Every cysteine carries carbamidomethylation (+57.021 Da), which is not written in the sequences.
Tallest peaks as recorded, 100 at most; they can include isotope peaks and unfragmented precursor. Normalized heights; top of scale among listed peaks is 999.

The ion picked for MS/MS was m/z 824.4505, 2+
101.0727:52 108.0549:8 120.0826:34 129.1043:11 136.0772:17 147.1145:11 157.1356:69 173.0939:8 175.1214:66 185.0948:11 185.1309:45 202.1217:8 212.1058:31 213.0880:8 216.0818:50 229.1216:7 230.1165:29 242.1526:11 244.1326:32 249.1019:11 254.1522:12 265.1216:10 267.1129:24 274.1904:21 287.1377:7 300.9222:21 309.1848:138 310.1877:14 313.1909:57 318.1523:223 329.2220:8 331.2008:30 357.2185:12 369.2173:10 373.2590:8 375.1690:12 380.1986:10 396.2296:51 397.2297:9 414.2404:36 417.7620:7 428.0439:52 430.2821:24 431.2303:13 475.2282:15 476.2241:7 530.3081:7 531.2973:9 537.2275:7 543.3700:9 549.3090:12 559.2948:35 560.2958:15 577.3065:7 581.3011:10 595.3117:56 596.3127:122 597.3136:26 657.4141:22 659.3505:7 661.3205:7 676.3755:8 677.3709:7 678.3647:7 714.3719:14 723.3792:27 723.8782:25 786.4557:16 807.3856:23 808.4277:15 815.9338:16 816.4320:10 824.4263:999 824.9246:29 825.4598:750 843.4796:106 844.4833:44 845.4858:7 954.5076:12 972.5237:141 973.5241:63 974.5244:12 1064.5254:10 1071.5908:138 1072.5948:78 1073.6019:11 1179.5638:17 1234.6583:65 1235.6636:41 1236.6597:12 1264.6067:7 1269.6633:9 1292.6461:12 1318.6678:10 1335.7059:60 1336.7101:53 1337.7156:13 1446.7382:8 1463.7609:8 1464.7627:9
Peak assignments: y1 = 175.1214, y2 = 274.1904, y3 = 373.2590, y4 = 430.2821, y5 = 543.3700, y6 = 657.4141, y7 = 786.4557, y8 = 843.4796, y9 = 972.5237, y10 = 1071.5908, y11 = 1234.6583, y12 = 1335.7059, y13 = 1463.7609, b2 = 185.1309, b3 = 313.1909, b4 = 414.2404, b5 = 577.3065, b6 = 676.3755, y9-H2O = 954.5076, y13-NH3 = 1446.7382, y13-H2O++ = 723.3792, b4-H2O = 396.2296, b5-H2O = 559.2948, b6-NH3 = 659.3505, a2 = 157.1356, a5 = 549.3090, precursor-NH3++ = 815.9338, internal QT-CO = 202.1217, internal QT-H2O = 212.1058, internal VE = 229.1216, internal QT = 230.1165, internal IQ = 242.1526, internal TY = 265.1216, Imm-Q = 101.0727, Imm-Y = 136.0772, b4-H2O iso1 = 397.2297, b5-H2O iso1 = 560.2958, y13-H2O++ iso1 = 723.8782, precursor-NH3++ iso1 = 816.4320, y8 iso1 = 844.4833, y8 iso2 = 845.4858, y9 iso1 = 973.5241, y9 iso2 = 974.5244, y10 iso1 = 1072.5948, y10 iso2 = 1073.6019, y11 iso1 = 1235.6636, y11 iso2 = 1236.6597, y12 iso1 = 1336.7101, y12 iso2 = 1337.7156, y13 iso1 = 1464.7627
Call: AIQTYVEGENLGVVR
ID confidence: almost certain, 99%
PTMs: none
Calculated mass: 1646.8628 Da
Precursor error: +14.4 ppm
Intensity explained: 36%
Bonds covered: 13 of 14
Protein: Methionine aminopeptidase (map, A0AAW9JYD3)
Residues: 149-163
Taxon: Carnobacterium maltaromaticum
Measured neutral mass: 1646.886 Da

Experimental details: Experimental condition: material: bacterial cells; medium: meat simulation medium; time: exponential growth phase. Proteolysis was carried out with trypsin. Acquisition: HCD on Q Exactive HF-X.